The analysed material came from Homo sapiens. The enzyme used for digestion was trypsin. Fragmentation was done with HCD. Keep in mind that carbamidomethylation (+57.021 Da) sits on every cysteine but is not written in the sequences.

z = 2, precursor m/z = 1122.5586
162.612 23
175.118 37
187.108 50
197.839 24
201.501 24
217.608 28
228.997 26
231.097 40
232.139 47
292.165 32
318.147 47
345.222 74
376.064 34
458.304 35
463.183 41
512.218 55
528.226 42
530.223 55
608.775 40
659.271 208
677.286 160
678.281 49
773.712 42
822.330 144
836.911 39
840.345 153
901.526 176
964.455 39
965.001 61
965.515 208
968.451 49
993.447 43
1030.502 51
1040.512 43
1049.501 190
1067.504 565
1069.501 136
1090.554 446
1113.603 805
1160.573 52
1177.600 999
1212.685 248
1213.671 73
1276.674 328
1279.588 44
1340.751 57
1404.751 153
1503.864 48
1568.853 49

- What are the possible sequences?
  SVMTEEYKVPDGM(+15.99)VGFIIGR (very strong)

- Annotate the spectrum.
  175.118 y1
187.108 b2
231.097 internal TE
232.139 y2
292.165 internal YK
318.147 b3
345.222 y3
458.304 y4
530.223 b5-18
659.271 b6-18
677.286 b6
822.330 b7-18
840.345 b7
901.526 y9-64
965.515 y9
968.451 b8
1049.501 b9-18
1067.504 b9
1090.554 precursor-64(2+)
1113.603 y11-64
1160.573 y11-17
1177.600 y11
1276.674 y12
1279.588 b11
1404.751 y13

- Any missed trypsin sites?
  1, C-terminal to K8.

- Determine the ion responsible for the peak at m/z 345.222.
  At m/z 345.222 the ion is y3, which denotes the last 3 residues (IGR), charge 1+.

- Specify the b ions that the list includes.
  b2, b3, b6, b7, b8, b9 and b11.